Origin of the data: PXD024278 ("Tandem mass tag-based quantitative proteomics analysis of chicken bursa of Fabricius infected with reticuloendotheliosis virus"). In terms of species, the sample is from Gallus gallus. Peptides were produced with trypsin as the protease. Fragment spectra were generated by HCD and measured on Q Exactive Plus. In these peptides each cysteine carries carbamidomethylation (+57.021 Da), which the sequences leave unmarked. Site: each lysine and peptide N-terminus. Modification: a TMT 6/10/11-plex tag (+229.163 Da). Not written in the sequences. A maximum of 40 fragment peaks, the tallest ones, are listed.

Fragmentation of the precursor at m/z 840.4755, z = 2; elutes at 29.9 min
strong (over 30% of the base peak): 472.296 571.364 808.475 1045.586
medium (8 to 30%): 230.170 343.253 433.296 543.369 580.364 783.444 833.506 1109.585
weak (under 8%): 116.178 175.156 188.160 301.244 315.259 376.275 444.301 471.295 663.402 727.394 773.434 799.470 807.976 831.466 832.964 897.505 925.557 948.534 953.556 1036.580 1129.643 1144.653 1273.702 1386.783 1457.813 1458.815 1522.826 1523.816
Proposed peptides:
* LEVPDGLM(+15.99)FGK, very high, 99%
Formula: C71[13C]8H128N14[15N]2O21S | Calculated mass: 1678.9370 Da | Mass error: -0.3 ppm | Bonds covered: 8 of 10 | Observed mass: 1678.936 Da
Explained peaks: y1 = 376.275, y2 = 433.296, y3 = 580.364, y4 = 727.394, y6 = 897.505, y8 = 1109.585, b1 = 343.253, b2 = 472.296, b3 = 571.364, b5 = 783.444, b7 = 953.556, y4-CH4SO = 663.402, y6-CH4SO = 833.506, y7-CH4SO = 948.534, y8-CH4SO = 1045.586, y9-CH4SO = 1144.653, y10-CH4SO = 1273.702, b8-CH4SO = 1036.580, a1 = 315.259, a2 = 444.301, a3 = 543.369, a7 = 925.557, p-CH4SO(2+) = 808.475, p-H2O(2+) = 831.466, cleaved tag = 230.170